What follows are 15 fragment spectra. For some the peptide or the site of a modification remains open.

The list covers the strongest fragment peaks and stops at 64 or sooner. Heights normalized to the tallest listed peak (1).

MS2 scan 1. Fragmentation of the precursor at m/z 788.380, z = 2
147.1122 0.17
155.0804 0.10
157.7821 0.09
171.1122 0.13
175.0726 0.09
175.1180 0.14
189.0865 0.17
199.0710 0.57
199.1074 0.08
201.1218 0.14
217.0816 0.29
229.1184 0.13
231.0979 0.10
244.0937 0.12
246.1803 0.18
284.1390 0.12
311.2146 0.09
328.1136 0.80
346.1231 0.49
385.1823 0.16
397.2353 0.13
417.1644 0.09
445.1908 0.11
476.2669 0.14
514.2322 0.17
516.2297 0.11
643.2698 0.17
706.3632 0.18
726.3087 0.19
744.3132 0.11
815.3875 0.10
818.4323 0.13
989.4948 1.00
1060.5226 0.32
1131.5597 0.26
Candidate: DTEVAAPWTEETVK - almost certain, 99%
Peak assignments: 989.4948 -> y8; 328.1136 -> b3-H2O; 199.0710 -> b2-H2O; 346.1231 -> b3; 1060.5226 -> y9; 217.0816 -> b2; 1131.5597 -> y10; 706.3632 -> y6; 246.1803 -> y2; 189.0865 -> a2; 643.2698 -> internal PWTEE; 147.1122 -> y1; 385.1823 -> internal PWT; 476.2669 -> y4; 201.1218 -> internal TV; 229.1184 -> internal EV; 171.1122 -> internal VA; 284.1390 -> internal PW; 516.2297 -> b5; 445.1908 -> b4; 744.3132 -> internal PWTEET; 231.0979 -> internal TE

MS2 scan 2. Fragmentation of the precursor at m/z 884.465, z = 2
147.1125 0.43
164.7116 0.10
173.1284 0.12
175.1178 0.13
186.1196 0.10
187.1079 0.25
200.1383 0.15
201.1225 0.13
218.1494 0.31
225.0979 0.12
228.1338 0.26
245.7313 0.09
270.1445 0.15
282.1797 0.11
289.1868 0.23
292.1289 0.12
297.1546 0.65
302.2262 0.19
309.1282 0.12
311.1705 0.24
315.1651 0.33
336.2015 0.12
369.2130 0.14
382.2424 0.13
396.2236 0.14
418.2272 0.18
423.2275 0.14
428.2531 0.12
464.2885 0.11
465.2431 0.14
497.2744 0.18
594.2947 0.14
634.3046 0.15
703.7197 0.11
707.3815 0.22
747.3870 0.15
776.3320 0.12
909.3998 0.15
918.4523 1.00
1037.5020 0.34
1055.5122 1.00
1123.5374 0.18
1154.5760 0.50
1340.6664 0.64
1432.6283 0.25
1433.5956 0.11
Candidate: AGVSISVVHGNLSEEAAK - almost certain, 99%
Peak assignments: 918.4523 -> y9; 1055.5122 -> y10; 297.1546 -> b4-H2O; 1340.6664 -> y13; 1154.5760 -> y11; 147.1125 -> y1; 1037.5020 -> y10-H2O; 315.1651 -> b4; 218.1494 -> y2; 228.1338 -> b3; 187.1079 -> internal VS; 289.1868 -> y3; 497.2744 -> b6-H2O; 418.2272 -> y4; 634.3046 -> y6; 747.3870 -> y7; 200.1383 -> a3; 201.1225 -> y2-NH3; 309.1282 -> internal HGN; 336.2015 -> internal VVH; 428.2531 -> b5

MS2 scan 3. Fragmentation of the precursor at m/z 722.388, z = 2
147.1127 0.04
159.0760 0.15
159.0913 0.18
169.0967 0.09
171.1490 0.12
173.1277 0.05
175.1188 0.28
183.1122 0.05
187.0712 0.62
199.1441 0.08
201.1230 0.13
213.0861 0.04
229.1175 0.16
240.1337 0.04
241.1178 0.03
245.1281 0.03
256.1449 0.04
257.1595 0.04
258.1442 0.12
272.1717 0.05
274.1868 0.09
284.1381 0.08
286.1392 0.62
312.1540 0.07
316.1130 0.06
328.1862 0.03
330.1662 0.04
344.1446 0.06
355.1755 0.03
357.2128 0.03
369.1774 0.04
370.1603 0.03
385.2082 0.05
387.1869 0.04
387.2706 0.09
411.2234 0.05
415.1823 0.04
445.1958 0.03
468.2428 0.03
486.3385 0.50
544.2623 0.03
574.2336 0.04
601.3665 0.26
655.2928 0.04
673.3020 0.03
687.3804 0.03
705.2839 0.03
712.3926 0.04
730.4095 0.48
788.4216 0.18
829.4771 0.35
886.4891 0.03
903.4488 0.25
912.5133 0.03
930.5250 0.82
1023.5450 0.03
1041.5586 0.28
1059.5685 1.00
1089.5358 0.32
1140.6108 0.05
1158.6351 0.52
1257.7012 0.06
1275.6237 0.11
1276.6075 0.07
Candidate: GEVVETVEDVIVR - almost certain, 99%
Peak assignments: 1059.5685 -> y9; 930.5250 -> y8; 187.0712 -> b2; 286.1392 -> b3; 1158.6351 -> y10; 486.3385 -> y4; 730.4095 -> y6; 829.4771 -> y7; 175.1188 -> y1; 1041.5586 -> y9-H2O; 601.3665 -> y5; 229.1175 -> internal EV; 159.0760 -> a2; 201.1230 -> internal TV; 258.1442 -> a3; 171.1490 -> internal VV-CO; 387.2706 -> y3; 274.1868 -> y2; 199.1441 -> internal VV; 312.1540 -> internal VET-H2O; 344.1446 -> internal VED; 1257.7012 -> y11; 385.2082 -> b4; 173.1277 -> internal TV-CO; 183.1122 -> internal TV-H2O; 257.1595 -> y2-NH3; 712.3926 -> y6-H2O; 330.1662 -> internal VET; 328.1862 -> internal EVV; 912.5133 -> y8-H2O; 445.1958 -> internal TVED; 357.2128 -> a4

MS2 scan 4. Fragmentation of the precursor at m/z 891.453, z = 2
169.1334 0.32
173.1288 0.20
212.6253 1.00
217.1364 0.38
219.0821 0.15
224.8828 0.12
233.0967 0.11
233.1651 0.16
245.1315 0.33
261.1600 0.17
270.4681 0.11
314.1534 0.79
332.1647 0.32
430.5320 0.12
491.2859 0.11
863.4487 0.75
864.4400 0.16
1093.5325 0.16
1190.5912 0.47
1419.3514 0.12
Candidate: LMSIFPTEPSTSSVASK - highly likely, 90%
Peak assignments: 314.1534 -> b3-H2O; 863.4487 -> y9; 1190.5912 -> y12; 217.1364 -> a2; 245.1315 -> b2; 332.1647 -> b3; 261.1600 -> internal IF; 233.1651 -> internal IF-CO; 1093.5325 -> y11; 219.0821 -> internal MS; 491.2859 -> y5

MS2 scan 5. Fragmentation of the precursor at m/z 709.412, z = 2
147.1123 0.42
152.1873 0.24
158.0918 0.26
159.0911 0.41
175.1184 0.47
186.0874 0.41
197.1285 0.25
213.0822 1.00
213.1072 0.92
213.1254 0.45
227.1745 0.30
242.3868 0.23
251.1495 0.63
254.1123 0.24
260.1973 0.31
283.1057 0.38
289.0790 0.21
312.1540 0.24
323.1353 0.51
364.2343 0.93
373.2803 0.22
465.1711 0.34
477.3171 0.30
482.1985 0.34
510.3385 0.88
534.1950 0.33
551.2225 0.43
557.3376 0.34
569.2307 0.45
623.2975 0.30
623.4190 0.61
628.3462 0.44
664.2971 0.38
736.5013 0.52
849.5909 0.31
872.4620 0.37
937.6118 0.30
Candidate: (pyro)-QAANNSLLLHLLK - almost certain, 99%
Peak assignments: 364.2343 -> internal LLH; 510.3385 -> y4; 623.4190 -> y5; 736.5013 -> y6; 569.2307 -> b6; 551.2225 -> b6-H2O; 147.1123 -> y1; 664.2971 -> b7-H2O; 465.1711 -> b5-NH3; 482.1985 -> b5; 260.1973 -> y2; 849.5909 -> y7; 477.3171 -> internal LLLH; 254.1123 -> b3; 373.2803 -> y3

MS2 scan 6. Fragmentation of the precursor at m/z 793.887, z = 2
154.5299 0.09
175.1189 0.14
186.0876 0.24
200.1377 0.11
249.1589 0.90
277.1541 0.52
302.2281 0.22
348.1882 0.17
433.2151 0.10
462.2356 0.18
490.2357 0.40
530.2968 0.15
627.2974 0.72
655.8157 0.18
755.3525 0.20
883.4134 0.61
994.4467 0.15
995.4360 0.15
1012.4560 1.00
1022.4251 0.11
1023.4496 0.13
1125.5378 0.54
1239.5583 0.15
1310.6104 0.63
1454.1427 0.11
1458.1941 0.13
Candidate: YLANIEQQHGNSGR - almost certain, 99%
Peak assignments: 1012.4560 -> y9; 249.1589 -> a2; 627.2974 -> y6; 1310.6104 -> y12; 883.4134 -> y8; 1125.5378 -> y10; 277.1541 -> b2; 490.2357 -> y5; 186.0876 -> internal AN; 755.3525 -> y7; 655.8157 -> y12^2+; 462.2356 -> b4; 348.1882 -> b3; 994.4467 -> y9-H2O; 995.4360 -> y9-NH3; 175.1189 -> y1; 433.2151 -> y4

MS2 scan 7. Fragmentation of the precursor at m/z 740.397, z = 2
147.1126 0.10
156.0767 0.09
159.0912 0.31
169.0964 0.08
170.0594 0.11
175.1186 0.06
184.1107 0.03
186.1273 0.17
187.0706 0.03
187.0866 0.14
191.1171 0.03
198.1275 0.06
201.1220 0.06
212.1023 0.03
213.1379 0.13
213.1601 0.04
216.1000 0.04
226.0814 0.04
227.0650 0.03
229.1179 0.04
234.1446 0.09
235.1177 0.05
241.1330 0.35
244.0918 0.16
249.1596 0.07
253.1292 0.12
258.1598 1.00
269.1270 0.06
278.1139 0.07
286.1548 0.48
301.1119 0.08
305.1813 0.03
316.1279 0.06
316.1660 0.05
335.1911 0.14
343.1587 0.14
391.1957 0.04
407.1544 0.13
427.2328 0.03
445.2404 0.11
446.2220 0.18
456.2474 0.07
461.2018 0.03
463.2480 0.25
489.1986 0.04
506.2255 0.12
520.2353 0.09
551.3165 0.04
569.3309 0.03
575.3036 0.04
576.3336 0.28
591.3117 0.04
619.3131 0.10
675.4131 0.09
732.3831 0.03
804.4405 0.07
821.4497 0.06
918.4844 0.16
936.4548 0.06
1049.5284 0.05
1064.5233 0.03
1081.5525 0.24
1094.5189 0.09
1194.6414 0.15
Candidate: WVIYNEVIQTSK - almost certain, 99%
Peak assignments: 258.1598 -> a2; 286.1548 -> b2; 159.0912 -> imm. W; 576.3336 -> y5; 463.2480 -> y4; 1081.5525 -> y9; 446.2220 -> y4-NH3; 244.0918 -> internal NE; 918.4844 -> y8; 1194.6414 -> y10; 343.1587 -> internal NEV; 335.1911 -> y3; 407.1544 -> internal YNE; 506.2255 -> internal YNEV; 445.2404 -> y4-H2O; 147.1126 -> y1; 234.1446 -> y2; 675.4131 -> y6; 278.1139 -> internal YN; 804.4405 -> y7; 456.2474 -> internal NEVI; 201.1220 -> internal EV-CO; 391.1957 -> internal IYN; 229.1179 -> internal EV; 226.0814 -> internal NE-H2O; 213.1601 -> internal VI; 1064.5233 -> y9-NH3

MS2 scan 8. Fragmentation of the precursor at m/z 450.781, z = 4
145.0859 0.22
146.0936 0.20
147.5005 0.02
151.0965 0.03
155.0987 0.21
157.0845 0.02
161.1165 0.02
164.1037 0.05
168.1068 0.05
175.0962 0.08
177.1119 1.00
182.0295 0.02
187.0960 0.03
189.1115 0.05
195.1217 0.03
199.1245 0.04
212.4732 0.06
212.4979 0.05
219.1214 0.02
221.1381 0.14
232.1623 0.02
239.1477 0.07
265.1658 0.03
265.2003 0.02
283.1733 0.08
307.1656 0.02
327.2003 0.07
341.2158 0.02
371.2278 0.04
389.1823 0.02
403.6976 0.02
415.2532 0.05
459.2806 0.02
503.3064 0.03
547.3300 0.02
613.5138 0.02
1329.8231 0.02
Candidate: M(ox)QKPPLLLRRPLPPK - about even, 60%; or other - about even, 40%
Peak assignments: 547.3300 -> b9^2+; 341.2158 -> y3

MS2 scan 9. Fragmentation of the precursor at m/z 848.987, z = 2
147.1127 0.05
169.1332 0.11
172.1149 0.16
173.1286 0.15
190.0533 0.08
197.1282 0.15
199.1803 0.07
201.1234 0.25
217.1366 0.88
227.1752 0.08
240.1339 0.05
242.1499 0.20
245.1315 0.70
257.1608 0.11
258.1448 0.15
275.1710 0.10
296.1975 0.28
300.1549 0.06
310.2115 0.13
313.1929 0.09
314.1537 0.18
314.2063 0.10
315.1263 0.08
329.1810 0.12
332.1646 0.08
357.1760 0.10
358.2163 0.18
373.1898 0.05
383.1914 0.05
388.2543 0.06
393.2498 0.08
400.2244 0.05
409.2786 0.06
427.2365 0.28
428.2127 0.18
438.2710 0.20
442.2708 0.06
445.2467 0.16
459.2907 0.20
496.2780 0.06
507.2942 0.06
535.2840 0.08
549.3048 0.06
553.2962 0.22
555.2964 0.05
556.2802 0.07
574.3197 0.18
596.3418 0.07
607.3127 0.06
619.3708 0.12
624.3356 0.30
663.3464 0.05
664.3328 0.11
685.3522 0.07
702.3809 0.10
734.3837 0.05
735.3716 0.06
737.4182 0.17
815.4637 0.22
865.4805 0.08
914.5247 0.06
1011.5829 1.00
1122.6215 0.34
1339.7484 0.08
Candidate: MLLSLQPVLQDAIQK - almost certain, 99%
Peak assignments: 1011.5829 -> y9; 217.1366 -> a2; 245.1315 -> b2; 1122.6215 -> y10-NH3; 624.3356 -> internal PVLQDA; 296.1975 -> internal LLS-H2O; 427.2365 -> b4-H2O; 201.1234 -> internal LS; 553.2962 -> internal PVLQD; 815.4637 -> y7; 242.1499 -> internal LQ; 438.2710 -> internal LQPV; 459.2907 -> y4; 428.2127 -> internal LQDA; 574.3197 -> y5; 358.2163 -> b3; 445.2467 -> b4; 173.1286 -> internal LS-CO; 197.1282 -> internal PV; 258.1448 -> y2-NH3; 310.2115 -> internal PVL; 329.1810 -> internal SLQ; 169.1332 -> internal PV-CO; 257.1608 -> y2-H2O; 702.3809 -> y6; 314.2063 -> internal LLS; 275.1710 -> y2; 357.1760 -> internal LQD; 865.4805 -> b8-NH3; 227.1752 -> internal LL; 1339.7484 -> y12; 685.3522 -> y6-NH3; 199.1803 -> internal LL-CO; 388.2543 -> y3; 914.5247 -> y8; 442.2708 -> y4-NH3; 300.1549 -> internal DAI; 147.1127 -> y1

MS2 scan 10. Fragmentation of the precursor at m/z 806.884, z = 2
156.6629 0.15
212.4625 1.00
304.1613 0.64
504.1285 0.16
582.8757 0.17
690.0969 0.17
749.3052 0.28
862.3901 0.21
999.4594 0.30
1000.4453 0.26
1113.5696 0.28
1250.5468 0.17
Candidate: KPSDSVHITNDDER - highly likely, 90%
Peak assignments: 304.1613 -> y2; 999.4594 -> y8; 749.3052 -> y6; 862.3901 -> y7

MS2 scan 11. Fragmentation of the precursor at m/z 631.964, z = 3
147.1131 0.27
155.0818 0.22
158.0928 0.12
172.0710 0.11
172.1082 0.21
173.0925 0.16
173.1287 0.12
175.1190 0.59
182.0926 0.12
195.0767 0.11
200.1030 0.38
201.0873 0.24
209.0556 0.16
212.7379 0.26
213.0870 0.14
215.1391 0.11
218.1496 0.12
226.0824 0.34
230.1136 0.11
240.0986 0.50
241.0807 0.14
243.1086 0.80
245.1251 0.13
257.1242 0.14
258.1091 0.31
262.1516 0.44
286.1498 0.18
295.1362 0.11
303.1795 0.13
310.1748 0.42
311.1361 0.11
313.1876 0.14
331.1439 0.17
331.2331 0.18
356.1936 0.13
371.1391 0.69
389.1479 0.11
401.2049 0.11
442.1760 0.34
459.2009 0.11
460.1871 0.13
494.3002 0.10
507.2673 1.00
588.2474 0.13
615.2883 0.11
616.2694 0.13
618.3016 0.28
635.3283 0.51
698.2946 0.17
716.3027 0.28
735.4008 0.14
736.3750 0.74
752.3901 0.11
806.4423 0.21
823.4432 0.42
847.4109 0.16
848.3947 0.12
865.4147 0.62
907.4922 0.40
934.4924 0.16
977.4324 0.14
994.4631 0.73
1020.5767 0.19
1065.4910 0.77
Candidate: EQMAQQLAEETQGFQR - almost certain, 99%
Peak assignments: 507.2673 -> y4; 1065.4910 -> y9; 736.3750 -> y6; 994.4631 -> y8; 371.1391 -> b3-H2O; 865.4147 -> y7; 175.1190 -> y1; 635.3283 -> y5; 240.0986 -> b2-H2O; 200.1030 -> internal AQ; 442.1760 -> b4-H2O; 258.1091 -> b2; 618.3016 -> y5-NH3; 716.3027 -> b6; 201.0873 -> internal AE; 172.1082 -> internal AQ-CO; 286.1498 -> y2-NH3; 698.2946 -> b6-H2O; 331.1439 -> internal QMA; 173.0925 -> internal AE-CO; 847.4109 -> y7-H2O; 241.0807 -> b2-NH3; 257.1242 -> internal QQ; 313.1876 -> internal QLA; 977.4324 -> y8-NH3; 303.1795 -> y2; 460.1871 -> b4; 588.2474 -> b5; 158.0928 -> y1-NH3; 848.3947 -> y7-NH3; 459.2009 -> internal QMAQ; 230.1136 -> a2; 389.1479 -> b3

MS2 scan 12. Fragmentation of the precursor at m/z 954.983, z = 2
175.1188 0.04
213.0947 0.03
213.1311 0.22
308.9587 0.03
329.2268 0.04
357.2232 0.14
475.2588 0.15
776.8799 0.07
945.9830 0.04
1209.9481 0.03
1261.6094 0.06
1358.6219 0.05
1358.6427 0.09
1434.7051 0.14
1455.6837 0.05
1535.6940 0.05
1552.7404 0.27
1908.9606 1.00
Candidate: LSRPPPPATPSSMDVNSR - highly likely, 90%
Peak assignments: 1908.9606 -> parent; 1552.7404 -> y15; 475.2588 -> y4; 357.2232 -> b3; 1434.7051 -> b14; 1358.6427 -> y13; 776.8799 -> y15^2+; 1455.6837 -> y14; 1535.6940 -> y15-NH3; 945.9830 -> parent-H2O^2+; 175.1188 -> y1; 329.2268 -> a3

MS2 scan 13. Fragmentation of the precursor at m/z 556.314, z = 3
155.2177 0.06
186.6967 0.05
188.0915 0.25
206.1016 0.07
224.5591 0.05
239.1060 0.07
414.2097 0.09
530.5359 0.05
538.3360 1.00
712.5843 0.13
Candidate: GLQYLHRNFIIHR - about even, 60%; or other - about even, 40%
Peak assignments: 538.3360 -> y4

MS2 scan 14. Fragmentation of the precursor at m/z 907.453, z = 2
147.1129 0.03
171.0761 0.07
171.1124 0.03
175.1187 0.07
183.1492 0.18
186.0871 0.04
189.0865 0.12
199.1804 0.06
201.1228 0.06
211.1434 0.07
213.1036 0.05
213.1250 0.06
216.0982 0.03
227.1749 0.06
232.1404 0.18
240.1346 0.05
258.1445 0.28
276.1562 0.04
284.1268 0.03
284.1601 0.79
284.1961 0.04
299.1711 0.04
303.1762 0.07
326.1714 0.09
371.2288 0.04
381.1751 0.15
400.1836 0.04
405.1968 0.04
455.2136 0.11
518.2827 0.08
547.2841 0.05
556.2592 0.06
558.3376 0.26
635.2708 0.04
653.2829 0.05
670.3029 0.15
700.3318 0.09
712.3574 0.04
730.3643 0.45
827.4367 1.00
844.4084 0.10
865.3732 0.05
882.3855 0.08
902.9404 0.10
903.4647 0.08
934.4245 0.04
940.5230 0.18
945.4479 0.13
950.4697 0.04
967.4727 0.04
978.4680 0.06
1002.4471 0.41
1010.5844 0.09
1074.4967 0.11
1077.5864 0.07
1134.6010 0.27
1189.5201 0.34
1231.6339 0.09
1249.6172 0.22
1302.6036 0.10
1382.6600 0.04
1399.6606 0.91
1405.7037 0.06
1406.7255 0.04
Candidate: TSLLPIDETNPDLEEK - almost certain, 99%
Peak assignments: 1399.6606 -> y12; 284.1601 -> b3-H2O; 730.3643 -> y6; 1189.5201 -> y10; 258.1445 -> y2-H2O; 183.1492 -> internal LP-CO; 670.3029 -> internal PIDETN; 945.4479 -> y8; 189.0865 -> b2; 1074.4967 -> y9; 455.2136 -> internal PIDE; 1302.6036 -> y11; 844.4084 -> y7; 700.3318 -> y12^2+; 326.1714 -> internal PID; 518.2827 -> y4; 171.0761 -> b2-H2O; 211.1434 -> internal LP; 199.1804 -> internal LL-CO; 556.2592 -> internal PIDET; 227.1749 -> internal LL; 201.1228 -> internal SL; 276.1562 -> y2; 712.3574 -> y6-H2O; 405.1968 -> y3; 216.0982 -> internal TN; 147.1129 -> y1

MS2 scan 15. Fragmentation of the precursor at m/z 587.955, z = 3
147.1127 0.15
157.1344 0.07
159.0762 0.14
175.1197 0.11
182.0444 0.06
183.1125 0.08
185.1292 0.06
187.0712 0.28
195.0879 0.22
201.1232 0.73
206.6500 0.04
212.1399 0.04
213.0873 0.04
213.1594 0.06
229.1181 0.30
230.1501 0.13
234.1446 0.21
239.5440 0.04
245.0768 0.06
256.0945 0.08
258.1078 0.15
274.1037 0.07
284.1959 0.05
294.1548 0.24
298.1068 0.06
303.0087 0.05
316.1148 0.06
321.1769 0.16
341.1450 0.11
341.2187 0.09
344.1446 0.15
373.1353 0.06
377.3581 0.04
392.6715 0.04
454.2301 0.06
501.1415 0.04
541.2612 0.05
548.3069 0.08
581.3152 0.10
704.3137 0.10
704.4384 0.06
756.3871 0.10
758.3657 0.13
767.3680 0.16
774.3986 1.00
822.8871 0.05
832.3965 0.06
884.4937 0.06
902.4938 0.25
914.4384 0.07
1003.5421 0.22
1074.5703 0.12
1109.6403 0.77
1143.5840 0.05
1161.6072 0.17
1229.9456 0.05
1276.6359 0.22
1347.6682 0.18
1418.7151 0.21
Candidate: VEDAADSATKPENLSSK - almost certain, 99%
Peak assignments: 774.3986 -> y7; 201.1232 -> a2; 229.1181 -> b2; 187.0712 -> internal DA; 902.4938 -> y8; 1276.6359 -> y12; 1003.5421 -> y9; 234.1446 -> y2; 1418.7151 -> y14; 1347.6682 -> y13; 1161.6072 -> y11; 767.3680 -> y15^2+; 321.1769 -> y3; 147.1127 -> y1; 344.1446 -> b3; 258.1078 -> internal DAA; 159.0762 -> internal SA; 758.3657 -> y15-H2O^2+; 230.1501 -> internal TK; 1074.5703 -> y10; 341.1450 -> internal PEN; 756.3871 -> y7-H2O; 548.3069 -> y5; 256.0945 -> internal ADS-H2O; 274.1037 -> internal ADS; 454.2301 -> internal PENL; 373.1353 -> internal DAAD; 316.1148 -> internal EDA; 245.0768 -> internal ED; 541.2612 -> internal PENLS; 822.8871 -> y16-H2O^2+; 212.1399 -> internal TK-H2O

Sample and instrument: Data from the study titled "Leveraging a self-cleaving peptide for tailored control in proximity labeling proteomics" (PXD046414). The sample derives from Homo sapiens. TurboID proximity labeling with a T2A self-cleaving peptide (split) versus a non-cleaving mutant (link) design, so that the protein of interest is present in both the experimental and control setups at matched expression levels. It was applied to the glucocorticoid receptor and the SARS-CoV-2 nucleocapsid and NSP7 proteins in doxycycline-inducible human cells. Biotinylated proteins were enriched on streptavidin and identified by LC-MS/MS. Protease: trypsin. Acquisition was done on Q Exactive HF. Charge deconvolution was applied to those fragments whose charge was readable.